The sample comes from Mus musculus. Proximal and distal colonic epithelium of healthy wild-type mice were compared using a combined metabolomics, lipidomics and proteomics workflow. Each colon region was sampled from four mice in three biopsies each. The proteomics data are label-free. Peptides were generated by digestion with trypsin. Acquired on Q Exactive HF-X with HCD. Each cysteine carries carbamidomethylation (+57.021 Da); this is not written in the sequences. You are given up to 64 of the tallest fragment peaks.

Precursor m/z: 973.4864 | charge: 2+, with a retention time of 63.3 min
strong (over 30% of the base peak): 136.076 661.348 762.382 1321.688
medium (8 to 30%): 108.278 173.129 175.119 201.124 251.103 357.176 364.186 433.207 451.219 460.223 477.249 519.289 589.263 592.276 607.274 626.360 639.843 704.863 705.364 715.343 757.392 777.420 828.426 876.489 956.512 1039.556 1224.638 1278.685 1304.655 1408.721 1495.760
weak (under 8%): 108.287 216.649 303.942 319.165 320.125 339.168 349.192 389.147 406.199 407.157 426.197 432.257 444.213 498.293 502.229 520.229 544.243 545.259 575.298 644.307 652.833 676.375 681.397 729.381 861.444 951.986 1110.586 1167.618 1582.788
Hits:
* SLYSSSPGGAYVTR[Deamidated]SSAVR, probability 90%
PTMs: citrullination on R14 | Monoisotopic mass: 1944.9541 Da | Precursor error: +2.1 ppm | Explained intensity: 56% | Cleavages seen: 15 of 18 | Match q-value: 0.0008 | Protein: Vimentin (Vim, P20152) | Residues: 51-69
Ions assigned:
* 1321.688 = y13
* 136.076 = immonium Y
* 661.348 = y13²⁺
* 364.186 = b3
* 777.420 = y7
* 201.124 = b2
* 1039.556 = y9
* 519.289 = y5
* 1408.721 = y14
* 451.219 = b4
* 876.489 = y8
* 251.103 = int. YS
* 173.129 = a2
* 705.364 = y14²⁺ M+1
* 607.274 = b6-H2O
* 1304.655 = y13-NH3
* 704.863 = y14²⁺
* 433.207 = b4-H2O
* 1224.638 = y12
* 175.119 = y1
* 1495.760 = y15
* 1167.618 = y11
* 652.833 = y13-NH3²⁺
* 1582.788 = y16
* 676.375 = y6
* 432.257 = y4
* 1110.586 = y10